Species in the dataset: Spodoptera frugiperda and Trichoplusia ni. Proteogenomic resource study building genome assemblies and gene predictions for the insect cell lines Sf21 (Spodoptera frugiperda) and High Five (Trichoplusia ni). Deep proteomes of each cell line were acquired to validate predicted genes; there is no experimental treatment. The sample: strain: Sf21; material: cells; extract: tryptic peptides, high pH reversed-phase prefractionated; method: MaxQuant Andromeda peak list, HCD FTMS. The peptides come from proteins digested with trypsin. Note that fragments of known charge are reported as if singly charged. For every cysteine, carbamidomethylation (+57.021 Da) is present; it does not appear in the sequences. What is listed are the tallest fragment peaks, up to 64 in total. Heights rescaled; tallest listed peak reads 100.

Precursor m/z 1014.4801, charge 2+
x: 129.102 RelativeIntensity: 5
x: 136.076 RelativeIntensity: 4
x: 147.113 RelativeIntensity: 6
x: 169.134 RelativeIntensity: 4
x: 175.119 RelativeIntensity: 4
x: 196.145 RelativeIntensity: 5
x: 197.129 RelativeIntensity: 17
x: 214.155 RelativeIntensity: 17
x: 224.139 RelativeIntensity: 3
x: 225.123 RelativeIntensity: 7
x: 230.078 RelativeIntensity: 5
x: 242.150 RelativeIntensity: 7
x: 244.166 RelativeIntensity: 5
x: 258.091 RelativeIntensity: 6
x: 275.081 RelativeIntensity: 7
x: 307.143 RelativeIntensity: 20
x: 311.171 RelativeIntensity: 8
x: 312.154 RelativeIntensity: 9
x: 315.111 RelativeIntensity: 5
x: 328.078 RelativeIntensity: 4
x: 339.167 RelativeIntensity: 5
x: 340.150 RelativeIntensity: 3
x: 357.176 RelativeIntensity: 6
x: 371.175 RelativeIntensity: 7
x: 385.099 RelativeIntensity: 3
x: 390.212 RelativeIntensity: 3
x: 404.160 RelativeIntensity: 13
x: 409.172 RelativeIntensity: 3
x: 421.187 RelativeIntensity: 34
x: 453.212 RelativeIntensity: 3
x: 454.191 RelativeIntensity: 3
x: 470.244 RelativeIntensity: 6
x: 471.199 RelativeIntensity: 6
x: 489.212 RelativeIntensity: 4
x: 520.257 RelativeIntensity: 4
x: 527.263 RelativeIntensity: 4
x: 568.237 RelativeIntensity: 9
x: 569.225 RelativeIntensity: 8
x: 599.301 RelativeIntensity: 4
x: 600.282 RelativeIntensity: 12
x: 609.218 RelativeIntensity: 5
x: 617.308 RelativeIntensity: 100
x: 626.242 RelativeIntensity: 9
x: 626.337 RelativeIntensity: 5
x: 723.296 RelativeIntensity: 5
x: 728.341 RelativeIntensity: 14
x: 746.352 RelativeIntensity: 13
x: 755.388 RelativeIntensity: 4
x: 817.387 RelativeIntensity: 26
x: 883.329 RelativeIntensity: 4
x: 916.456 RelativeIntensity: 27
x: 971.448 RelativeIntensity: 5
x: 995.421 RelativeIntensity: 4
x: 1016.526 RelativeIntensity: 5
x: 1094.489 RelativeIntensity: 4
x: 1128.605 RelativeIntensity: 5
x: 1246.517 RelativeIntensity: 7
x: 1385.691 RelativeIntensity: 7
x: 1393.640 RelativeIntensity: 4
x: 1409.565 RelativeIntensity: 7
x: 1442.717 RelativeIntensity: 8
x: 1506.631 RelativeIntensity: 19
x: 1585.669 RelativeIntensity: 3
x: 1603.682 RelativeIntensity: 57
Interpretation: QLDNDGPCLVVAEPVNCK
Conf.: very high
Theoretical neutral mass: 2026.9452 Da
Error: +0.2 ppm
Share of listed intensity explained: 73%
Bonds covered: 13 of 17
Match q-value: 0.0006
Measured neutral mass: 2026.946 Da
Matched peaks: 129.102 [y1-H2O], 147.113 [y1], 169.134 [int. PV-CO], 197.129 [int. PV], 214.155 [a2], 224.139 [b2-H2O], 225.123 [b2-NH3], 230.078 [int. DN], 242.150 [b2], 258.091 [int. PC], 275.081 [int. NC], 307.143 [y2], 311.171 [int. PVN], 315.111 [int. GPC], 339.167 [b3-H2O], 340.150 [b3-NH3], 357.176 [b3], 371.175 [int. PCL], 404.160 [y3-NH3], 421.187 [y3], 453.212 [b4-H2O], 454.191 [b4-NH3], 470.244 [int. PCLV], 471.199 [int. PVNC], 520.257 [y4], 568.237 [b5-H2O], 569.225 [b5-NH3], 600.282 [y5-NH3], 617.308 [y5], 626.242 [b6-NH3], 723.296 [b7-NH3], 728.341 [y6-H2O], 746.352 [y6], 817.387 [y7], 883.329 [b8-NH3], 916.456 [y8], 995.421 [b9-H2O], 1094.489 [b10-H2O], 1128.605 [y10], 1385.691 [y12], 1393.640 [b13-H2O], 1442.717 [y13]